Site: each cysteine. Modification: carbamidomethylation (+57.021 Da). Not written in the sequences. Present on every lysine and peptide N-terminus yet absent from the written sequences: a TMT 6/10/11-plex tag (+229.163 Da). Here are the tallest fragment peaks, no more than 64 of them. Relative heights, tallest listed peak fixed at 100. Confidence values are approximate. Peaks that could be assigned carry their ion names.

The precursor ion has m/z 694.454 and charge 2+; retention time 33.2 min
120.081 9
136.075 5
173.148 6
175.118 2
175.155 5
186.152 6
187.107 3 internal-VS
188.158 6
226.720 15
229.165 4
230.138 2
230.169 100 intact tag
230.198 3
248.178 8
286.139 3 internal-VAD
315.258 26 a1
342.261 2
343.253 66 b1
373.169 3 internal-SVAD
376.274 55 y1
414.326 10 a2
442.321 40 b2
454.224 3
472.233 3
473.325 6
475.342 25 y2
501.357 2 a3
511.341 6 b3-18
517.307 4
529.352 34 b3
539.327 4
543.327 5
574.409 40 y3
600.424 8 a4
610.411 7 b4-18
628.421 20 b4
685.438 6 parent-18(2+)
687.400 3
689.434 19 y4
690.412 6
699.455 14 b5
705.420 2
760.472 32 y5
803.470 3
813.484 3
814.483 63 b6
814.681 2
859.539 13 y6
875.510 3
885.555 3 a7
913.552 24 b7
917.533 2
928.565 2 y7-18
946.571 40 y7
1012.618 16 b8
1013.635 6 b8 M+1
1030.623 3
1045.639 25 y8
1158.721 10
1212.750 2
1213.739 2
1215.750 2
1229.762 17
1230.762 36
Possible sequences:
1. LVSVADVVK 0.90
Formula: C58[13C]8H116N12[15N]2O17
Calculated mass: 1386.8852 Da
Explained intensity: 79%
Backbone bonds with an ion: 8 of 8
Precursor neutral mass: 1386.893 Da

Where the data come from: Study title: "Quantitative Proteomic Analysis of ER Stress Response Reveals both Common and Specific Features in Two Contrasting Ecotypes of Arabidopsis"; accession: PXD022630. The biological material was derived from Arabidopsis thaliana. The proteins had been digested by trypsin. Instrument: Q Exactive; fragmentation: HCD.